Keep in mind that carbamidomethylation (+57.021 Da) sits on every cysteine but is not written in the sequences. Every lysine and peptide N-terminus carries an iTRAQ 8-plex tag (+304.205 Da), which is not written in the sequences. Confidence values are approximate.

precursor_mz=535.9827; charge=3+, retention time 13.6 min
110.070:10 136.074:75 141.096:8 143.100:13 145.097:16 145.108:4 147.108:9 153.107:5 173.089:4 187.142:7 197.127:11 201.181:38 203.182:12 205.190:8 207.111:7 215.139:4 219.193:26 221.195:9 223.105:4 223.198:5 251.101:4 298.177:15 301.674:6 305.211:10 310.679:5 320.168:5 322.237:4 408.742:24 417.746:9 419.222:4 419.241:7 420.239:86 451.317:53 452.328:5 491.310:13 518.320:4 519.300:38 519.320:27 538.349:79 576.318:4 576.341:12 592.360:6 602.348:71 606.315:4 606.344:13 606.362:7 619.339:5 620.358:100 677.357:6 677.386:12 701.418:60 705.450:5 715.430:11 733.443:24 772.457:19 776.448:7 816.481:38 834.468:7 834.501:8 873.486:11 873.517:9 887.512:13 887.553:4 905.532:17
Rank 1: DVTITAYSK
Chance of being right: 99%
PTMs: only the fixed ones | Calculated mass: 1604.9235 Da | Bonds covered: 8 of 8 | Protein: Pyruvate dehydrogenase E1 component subunit beta (Ahy_A09g045115, A0A445BLL2) | Neutral mass: 1604.926 Da | Residues whose order the peaks leave open: none
Fragment annotation: 620.358 [b3], 420.239 [b1], 538.349 [y2], 136.074 [imm Y], 602.348 [b3-H2O], 701.418 [y3], 451.317 [y1], 816.481 [b5-H2O], 519.300 [b2], 733.443 [b4], 772.457 [y4], 905.532 [b6], 491.310 [a2], 887.512 [b6-H2O], 197.127 [TI-H2O internal], 873.486 [y5], 715.430 [b4-H2O], 834.501 [b5], 592.360 [a3], 705.450 [a4], 215.139 [TI internal]

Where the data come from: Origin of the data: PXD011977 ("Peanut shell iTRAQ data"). The sample was taken from Arachis hypogaea. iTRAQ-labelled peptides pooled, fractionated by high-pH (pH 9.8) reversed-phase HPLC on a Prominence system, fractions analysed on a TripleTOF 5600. The protein sample was treated with trypsin for digestion. Instrument used: TripleTOF 5600.